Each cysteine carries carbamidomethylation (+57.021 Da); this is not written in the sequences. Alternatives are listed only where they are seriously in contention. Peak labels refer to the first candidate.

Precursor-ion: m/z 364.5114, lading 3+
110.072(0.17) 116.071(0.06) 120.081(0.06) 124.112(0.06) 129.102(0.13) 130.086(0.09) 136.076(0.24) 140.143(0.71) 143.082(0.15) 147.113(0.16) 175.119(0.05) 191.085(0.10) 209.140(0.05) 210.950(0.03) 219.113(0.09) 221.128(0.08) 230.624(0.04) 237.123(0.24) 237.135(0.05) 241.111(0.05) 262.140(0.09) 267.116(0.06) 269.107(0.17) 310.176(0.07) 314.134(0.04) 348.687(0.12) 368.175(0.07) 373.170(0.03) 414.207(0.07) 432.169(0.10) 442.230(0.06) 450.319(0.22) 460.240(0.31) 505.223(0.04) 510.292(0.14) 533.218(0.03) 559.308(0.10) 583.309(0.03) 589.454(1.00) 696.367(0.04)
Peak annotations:
147.113 → y1 +K
262.140 → y2 +D
460.240 → y4 +PT
230.624 → y4 2+
559.308 → y5 +V
696.367 → y6 +H
348.687 → y6 2+
414.207 → y7 2+ +M
533.218 → b4
267.116 → b4 2+
129.102 → y1-H2O
130.086 → y1-NH3
442.230 → y4-H2O
237.123 → a2
505.223 → a4
314.134 → internal PTD
368.175 → internal MHV
432.169 → internal YMH
110.072 → immonium H
136.076 → immonium Y
Suggested sequence: TYMHVPTDK
Match confidence: 99%
Not ruled out: nothing close
Modified residues: none
Molecular formula: C48H74N12O15S
Monoisotopic mass: 1090.5117 Da
Error: +0.6 ppm
Protein's organism: Phaffia rhodozyma
Stretches of unproven order: T1-Y2, P6-T7

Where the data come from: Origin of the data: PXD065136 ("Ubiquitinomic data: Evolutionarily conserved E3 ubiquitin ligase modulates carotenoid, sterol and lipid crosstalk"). The sample comes from Phaffia rhodozyma. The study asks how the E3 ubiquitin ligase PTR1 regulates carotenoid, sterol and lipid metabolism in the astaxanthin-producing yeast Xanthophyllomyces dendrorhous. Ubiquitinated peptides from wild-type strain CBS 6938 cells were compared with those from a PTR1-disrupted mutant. Protein digestion was performed with trypsin. The fragmentation method was HCD, and the measurements were made on Q Exactive HF-X.